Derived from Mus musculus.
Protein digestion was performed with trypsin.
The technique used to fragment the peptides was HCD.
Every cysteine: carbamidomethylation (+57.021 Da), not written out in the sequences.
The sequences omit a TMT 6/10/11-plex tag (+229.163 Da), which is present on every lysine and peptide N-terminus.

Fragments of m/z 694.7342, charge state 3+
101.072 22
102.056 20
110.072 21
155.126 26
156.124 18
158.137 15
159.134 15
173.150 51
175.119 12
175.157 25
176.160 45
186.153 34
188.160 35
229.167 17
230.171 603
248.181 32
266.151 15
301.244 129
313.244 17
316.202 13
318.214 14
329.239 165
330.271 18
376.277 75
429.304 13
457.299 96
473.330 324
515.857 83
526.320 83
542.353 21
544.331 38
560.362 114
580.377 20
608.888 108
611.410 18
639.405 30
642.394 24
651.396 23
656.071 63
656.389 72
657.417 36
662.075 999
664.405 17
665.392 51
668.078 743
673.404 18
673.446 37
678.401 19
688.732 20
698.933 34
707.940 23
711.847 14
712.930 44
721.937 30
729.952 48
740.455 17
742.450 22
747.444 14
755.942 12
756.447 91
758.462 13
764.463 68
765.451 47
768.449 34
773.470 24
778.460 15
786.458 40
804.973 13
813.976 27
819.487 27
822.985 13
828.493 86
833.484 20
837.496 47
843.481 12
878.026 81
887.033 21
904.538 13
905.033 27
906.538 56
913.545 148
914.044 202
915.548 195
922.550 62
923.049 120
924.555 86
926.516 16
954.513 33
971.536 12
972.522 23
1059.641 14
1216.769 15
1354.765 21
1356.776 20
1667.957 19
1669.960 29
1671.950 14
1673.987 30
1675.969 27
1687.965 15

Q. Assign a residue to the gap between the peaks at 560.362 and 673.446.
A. The gap comes to 113.084. The residue that fits is leucine or isoleucine (L/I), residue mass 113.084.

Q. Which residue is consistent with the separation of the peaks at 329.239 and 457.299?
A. Here the gap is 128.060, a match for glutamine (Q) with its residue mass of 128.059.

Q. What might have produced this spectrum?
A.
1. VQS(ph)LEGEKLSPK [99%]

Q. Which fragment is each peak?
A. 376.277 = y1, 473.330 = y2, 560.362 = y3, 673.446 = y4, 515.857 = y5²⁺, 580.377 = y6²⁺, 1216.769 = y7, 608.888 = y7²⁺, 673.404 = y8²⁺, 729.952 = y9²⁺, 329.239 = b1, 457.299 = b2, 542.353 = y3-H2O, 664.405 = y8-H2O²⁺, 764.463 = y10-H3PO4²⁺, 828.493 = y11-H3PO4²⁺, 526.320 = b3-H3PO4, 639.405 = b4-H3PO4, 768.449 = b5-H3PO4, 954.513 = b7-H3PO4, 656.389 = b8-H3PO4²⁺, 712.930 = b9-H3PO4²⁺, 756.447 = b10-H3PO4²⁺, 804.973 = b11-H3PO4²⁺, 301.244 = a1, 429.304 = a2, 662.075 = p-H3PO4³⁺, 688.732 = p-H2O³⁺, 544.331 = int(GEK), 657.417 = int(GEKL), 101.072 = imm Q, 102.056 = imm E, 230.171 = tag ion

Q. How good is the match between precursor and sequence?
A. The computed m/z is 694.7320; the error is therefore +3.1 ppm.

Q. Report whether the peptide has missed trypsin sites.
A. 1 left uncut: after K8.